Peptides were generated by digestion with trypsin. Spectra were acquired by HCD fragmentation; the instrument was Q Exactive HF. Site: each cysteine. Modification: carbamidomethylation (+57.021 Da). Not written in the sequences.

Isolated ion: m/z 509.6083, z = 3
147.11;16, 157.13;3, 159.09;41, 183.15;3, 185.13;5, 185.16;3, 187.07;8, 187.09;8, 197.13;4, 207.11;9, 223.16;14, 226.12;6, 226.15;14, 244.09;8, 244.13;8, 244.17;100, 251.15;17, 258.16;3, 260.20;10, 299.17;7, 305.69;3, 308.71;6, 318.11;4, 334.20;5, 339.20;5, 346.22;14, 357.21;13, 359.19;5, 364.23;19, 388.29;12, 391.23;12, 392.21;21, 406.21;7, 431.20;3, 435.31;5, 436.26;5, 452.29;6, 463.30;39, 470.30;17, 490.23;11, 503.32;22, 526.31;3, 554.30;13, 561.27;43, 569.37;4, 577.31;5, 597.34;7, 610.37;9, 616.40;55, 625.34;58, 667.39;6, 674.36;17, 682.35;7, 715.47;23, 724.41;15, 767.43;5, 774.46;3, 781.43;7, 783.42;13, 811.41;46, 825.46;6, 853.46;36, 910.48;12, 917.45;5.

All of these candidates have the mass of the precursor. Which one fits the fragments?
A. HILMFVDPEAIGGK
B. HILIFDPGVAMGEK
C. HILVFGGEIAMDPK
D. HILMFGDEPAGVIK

Choose C, HILVFGGEIAMDPK.

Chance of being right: 0.99
Fragment annotation:
147.11	y1+
157.13	internal-IA-CO
185.13	internal-IA
187.07	internal-GE
223.16	a2+
226.15	y2-H2O+
244.09	internal-GGE
244.17	y2+
251.15	b2+
305.69	b5++
318.11	internal-AMD
334.20	b6++
346.22	b3-H2O+
359.19	y3+
364.23	b3+
431.20	internal-IAMD
435.31	a4+
463.30	b4+
490.23	y4+
561.27	y5+
610.37	b5+
667.39	b6+
674.36	y6+
724.41	b7+
825.46	a8+
853.46	b8+
917.45	y9+